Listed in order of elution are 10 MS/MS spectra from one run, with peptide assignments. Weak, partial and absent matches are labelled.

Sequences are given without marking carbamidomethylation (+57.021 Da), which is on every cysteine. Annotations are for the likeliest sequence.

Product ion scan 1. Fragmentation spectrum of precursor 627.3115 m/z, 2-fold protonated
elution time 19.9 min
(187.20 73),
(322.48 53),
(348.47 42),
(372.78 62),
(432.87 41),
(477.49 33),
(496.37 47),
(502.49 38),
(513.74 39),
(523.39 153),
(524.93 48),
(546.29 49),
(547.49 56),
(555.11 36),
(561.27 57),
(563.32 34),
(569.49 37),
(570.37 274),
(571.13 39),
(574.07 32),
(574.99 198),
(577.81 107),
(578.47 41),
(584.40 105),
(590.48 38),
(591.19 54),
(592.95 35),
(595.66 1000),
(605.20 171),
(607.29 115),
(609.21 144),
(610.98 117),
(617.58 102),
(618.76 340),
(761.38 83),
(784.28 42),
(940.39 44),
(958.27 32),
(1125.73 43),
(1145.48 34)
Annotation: none made
Putative IDs: unassigned

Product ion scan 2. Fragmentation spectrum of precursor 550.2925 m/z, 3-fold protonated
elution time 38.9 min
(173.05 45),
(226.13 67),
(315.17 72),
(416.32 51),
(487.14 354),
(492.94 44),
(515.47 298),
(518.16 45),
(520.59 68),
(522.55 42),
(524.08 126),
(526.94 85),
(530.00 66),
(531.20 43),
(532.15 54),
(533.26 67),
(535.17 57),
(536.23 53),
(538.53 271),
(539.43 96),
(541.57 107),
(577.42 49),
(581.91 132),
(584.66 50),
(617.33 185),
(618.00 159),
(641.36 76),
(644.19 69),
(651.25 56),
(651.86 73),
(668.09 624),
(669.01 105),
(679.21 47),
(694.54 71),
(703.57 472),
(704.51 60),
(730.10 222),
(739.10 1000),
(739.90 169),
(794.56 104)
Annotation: 173.05 b_2; 226.13 b_3-H2O; 315.17 b_4; 416.32 b_5; 487.14 b_6; 526.94 y_15^3+; 581.91 y_10^2+; 617.33 y_11^2+; 668.09 y_12^2+; 703.57 y_13^2+; 730.10 b_8 or y_14-H2O^2+; 739.10 y_14^2+
Putative IDs:
- ATAATAENVAAFEARR [strong, 90%]
Error: +13.8 ppm; Matched intensity: 57%; Backbone bonds with an ion: 6 of 15; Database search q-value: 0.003

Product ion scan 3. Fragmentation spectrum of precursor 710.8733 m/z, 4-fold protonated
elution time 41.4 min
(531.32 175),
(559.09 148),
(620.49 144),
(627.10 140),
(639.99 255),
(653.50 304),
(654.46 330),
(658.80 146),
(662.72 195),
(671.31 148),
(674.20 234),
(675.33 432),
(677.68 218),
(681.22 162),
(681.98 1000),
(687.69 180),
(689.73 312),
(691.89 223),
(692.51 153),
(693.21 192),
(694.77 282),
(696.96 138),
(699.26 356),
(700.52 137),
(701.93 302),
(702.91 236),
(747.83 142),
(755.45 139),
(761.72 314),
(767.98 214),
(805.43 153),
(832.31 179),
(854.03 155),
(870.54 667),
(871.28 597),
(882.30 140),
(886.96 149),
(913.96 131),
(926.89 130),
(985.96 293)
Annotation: none made
Putative IDs: unassigned

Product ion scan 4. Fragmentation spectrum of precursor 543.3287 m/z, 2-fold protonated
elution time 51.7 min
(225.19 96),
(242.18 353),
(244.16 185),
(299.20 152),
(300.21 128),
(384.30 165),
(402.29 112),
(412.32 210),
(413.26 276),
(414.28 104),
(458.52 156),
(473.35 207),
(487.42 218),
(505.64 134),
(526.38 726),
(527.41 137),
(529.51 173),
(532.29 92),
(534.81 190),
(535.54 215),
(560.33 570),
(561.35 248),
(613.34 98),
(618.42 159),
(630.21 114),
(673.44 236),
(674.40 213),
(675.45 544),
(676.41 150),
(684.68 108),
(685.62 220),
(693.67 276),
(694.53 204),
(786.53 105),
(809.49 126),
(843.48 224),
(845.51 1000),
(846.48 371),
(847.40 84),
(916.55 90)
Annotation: 300.21 b_3; 384.30 y_3-H2O; 402.29 y_3; 413.26 b_4; 414.28 b_4 isotope; 458.52 y_8^2+; 473.35 y_4; 526.38 b_5; 527.41 b_5 isotope; 560.33 y_5; 561.35 y_5 isotope; 613.34 b_6; 673.44 y_6; 786.53 y_7
Putative IDs:
- AVELISANLR [strong, 85%]
Error: +17.3 ppm; Matched intensity: 36%; Backbone bonds with an ion: 6 of 9; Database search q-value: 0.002

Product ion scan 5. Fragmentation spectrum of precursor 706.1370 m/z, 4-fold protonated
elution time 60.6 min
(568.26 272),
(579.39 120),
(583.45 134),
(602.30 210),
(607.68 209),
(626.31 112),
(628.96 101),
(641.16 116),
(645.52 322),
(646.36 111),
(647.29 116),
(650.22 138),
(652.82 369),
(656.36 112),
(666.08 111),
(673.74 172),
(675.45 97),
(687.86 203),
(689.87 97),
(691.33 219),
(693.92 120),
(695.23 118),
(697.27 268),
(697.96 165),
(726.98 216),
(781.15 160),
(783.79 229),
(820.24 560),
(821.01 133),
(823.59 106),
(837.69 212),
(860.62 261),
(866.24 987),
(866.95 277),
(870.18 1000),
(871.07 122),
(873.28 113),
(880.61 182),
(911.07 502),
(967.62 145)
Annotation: none made
Putative IDs: unknown

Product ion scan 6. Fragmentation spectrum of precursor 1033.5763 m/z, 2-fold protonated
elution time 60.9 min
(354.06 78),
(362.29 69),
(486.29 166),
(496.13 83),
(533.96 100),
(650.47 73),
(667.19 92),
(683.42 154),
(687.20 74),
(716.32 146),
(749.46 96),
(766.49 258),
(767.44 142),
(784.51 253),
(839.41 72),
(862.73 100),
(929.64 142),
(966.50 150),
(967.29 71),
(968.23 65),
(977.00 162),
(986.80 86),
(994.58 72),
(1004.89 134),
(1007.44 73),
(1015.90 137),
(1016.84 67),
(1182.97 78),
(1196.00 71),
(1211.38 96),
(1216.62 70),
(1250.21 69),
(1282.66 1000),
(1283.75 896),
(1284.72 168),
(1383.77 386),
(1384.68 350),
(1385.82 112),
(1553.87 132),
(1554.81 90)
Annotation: 486.29 y_4; 683.42 b_7; 716.32 y_6; 766.49 b_8-H2O; 784.51 b_8; 1282.66 y_12; 1283.75 y_12 isotope; 1383.77 y_13; 1384.68 y_13 isotope; 1553.87 y_15; 1554.81 y_15 isotope
Putative IDs:
- VLSNVAVTPPSDGITEPTLR [strong, 90%]
Error: +15.7 ppm; Matched intensity: 58%; Backbone bonds with an ion: 5 of 19; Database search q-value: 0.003

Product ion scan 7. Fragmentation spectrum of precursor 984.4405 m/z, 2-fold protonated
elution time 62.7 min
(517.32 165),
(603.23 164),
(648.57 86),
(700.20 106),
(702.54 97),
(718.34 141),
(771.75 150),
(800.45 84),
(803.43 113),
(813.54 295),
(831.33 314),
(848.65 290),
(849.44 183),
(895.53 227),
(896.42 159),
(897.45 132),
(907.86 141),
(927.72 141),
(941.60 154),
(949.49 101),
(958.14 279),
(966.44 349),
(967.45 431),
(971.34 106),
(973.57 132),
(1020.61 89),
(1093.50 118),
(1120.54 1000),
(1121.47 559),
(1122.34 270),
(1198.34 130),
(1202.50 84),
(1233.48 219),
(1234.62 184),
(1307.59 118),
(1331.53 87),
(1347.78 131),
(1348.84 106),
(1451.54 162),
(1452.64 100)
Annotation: 517.32 y_5; 603.23 b_6-H2O; 718.34 b_7-NH3; 831.33 b_8-NH3; 848.65 b_8; 1120.54 y_10; 1121.47 y_10 isotope; 1233.48 y_11; 1234.62 y_11 isotope; 1347.78 y_12; 1348.84 y_12 isotope; 1451.54 b_13; 1452.64 b_13 isotope
Putative IDs:
- SFDEAANLPFDDEPESGK [weak, 60%]

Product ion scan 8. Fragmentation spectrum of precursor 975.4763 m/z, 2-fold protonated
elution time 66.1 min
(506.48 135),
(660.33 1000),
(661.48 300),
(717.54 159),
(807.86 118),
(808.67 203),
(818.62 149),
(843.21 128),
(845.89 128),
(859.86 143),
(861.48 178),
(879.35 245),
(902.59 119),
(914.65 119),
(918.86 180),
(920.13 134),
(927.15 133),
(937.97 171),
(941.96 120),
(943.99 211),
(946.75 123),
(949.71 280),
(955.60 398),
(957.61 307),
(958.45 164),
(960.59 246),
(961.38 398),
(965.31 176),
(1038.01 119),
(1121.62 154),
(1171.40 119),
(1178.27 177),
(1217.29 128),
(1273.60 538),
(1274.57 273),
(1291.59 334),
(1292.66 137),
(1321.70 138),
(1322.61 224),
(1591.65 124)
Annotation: none made
Putative IDs: unidentified

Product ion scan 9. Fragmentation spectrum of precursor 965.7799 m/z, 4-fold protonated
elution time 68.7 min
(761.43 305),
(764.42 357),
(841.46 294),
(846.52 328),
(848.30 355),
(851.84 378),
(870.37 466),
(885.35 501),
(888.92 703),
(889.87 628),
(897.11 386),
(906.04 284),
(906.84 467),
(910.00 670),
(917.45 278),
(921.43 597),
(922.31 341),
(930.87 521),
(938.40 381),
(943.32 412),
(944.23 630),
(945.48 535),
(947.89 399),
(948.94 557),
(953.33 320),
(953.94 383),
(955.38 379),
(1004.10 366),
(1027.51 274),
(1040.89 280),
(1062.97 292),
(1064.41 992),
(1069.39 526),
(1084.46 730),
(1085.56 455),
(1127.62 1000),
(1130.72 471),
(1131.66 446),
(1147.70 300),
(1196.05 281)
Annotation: none made
Putative IDs: no reliable match

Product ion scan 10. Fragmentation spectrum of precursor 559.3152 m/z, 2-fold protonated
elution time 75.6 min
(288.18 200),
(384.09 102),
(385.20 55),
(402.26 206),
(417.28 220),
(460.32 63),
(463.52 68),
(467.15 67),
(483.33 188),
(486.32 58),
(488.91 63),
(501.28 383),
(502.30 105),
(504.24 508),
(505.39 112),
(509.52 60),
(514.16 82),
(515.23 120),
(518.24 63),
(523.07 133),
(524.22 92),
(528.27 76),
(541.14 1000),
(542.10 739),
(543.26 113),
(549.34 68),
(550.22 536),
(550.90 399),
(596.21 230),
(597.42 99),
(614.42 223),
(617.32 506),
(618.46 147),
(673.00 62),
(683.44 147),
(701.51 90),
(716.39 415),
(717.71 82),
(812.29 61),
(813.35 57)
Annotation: none made
Putative IDs: no reliable match

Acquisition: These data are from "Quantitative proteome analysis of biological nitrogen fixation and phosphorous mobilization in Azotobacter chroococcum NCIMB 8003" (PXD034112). Peptides were generated by digestion with trypsin. The measurements used Orbitrap Fusion as the mass spectrometer and CID for fragmentation. MS2 resolution: low (0.5 m/z tolerance).